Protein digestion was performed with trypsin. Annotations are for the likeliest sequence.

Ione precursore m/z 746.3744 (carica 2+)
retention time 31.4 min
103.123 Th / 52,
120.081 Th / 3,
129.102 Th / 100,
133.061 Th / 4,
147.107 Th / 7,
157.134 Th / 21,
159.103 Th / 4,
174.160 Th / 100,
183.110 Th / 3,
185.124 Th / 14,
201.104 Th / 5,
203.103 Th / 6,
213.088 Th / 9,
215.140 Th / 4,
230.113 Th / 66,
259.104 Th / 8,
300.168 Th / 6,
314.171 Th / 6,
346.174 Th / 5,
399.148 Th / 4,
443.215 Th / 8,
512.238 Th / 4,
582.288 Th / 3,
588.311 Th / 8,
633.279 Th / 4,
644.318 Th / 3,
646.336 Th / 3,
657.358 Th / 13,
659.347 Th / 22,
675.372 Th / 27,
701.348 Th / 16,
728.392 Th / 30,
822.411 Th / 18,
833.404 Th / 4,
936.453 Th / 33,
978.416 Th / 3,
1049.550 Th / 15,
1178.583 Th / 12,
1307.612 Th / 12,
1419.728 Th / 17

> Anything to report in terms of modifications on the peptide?
No reportable modification.

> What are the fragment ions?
[(588.311, "y5"), (659.347, "y6"), (822.411, "y7"), (936.453, "y8"), (1178.583, "y10"), (1307.612, "y11"), (314.171, "b3"), (443.215, "b4"), (833.404, "b7"), (157.134, "a2")]

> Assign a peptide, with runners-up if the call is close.
AIEELNYAEINGR
Confidence: confident
Other candidates: -

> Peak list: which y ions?
y5, y6, y7, y8, y10 and y11.

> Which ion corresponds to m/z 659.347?
m/z 659.347 is labelled y6, which refers to the last 6 residues (AEINGR), charge 1+.

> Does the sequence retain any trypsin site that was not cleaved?
Missed cleavages: none.

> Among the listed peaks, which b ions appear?
b3, b4 and b7.